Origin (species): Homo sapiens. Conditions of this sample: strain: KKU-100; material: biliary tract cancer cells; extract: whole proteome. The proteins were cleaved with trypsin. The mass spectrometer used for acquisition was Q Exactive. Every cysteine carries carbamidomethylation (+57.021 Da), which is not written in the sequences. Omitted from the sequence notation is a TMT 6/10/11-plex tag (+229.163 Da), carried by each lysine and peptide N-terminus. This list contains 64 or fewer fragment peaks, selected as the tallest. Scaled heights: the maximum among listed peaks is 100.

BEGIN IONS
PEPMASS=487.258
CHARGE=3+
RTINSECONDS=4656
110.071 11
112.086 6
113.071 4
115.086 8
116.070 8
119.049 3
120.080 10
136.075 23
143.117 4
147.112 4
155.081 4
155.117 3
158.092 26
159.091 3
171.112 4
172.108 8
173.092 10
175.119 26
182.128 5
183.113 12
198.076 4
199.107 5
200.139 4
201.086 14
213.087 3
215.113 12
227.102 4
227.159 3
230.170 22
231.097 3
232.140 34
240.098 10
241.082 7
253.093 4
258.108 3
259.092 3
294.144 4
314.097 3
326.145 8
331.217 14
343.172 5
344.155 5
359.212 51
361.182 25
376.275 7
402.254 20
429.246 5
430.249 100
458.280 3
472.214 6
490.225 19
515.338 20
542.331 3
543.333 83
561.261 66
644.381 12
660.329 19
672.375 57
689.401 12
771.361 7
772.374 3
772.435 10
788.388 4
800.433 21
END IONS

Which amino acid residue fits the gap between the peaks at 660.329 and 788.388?
The gap amounts to 128.059; the matching residue is glutamine (Q) at residue mass 128.059.

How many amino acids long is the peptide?
The peptide is 11 residues long.

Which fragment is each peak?
Imm-R-NH3 at 112.086, internal-VA-CO at 143.117, y1-NH3 at 158.092, internal-VA at 171.112, internal-AE-CO at 173.092, y1 at 175.119, internal-AE at 201.086, y2-NH3 at 215.113, tag ion at 230.170, internal-EE-CO at 231.097, y2 at 232.140, internal-EQ-H2O at 240.098, internal-EE-H2O at 241.082, internal-EQ at 258.108, internal-EE at 259.092, a1 at 331.217, y3-H2O at 343.172, y3-NH3 at 344.155, b1 at 359.212, y3 at 361.182, a2 at 402.254, b2 at 430.249, y4-H2O at 472.214, y4 at 490.225, a3 at 515.338, b3 at 543.333, y5 at 561.261, a4 at 644.381, y6 at 660.329, b4 at 672.375, y7-NH3 at 771.361, a5 at 772.435, y7 at 788.388, b5 at 800.433

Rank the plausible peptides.
  EALEQVAEEGR (almost certain, 99%)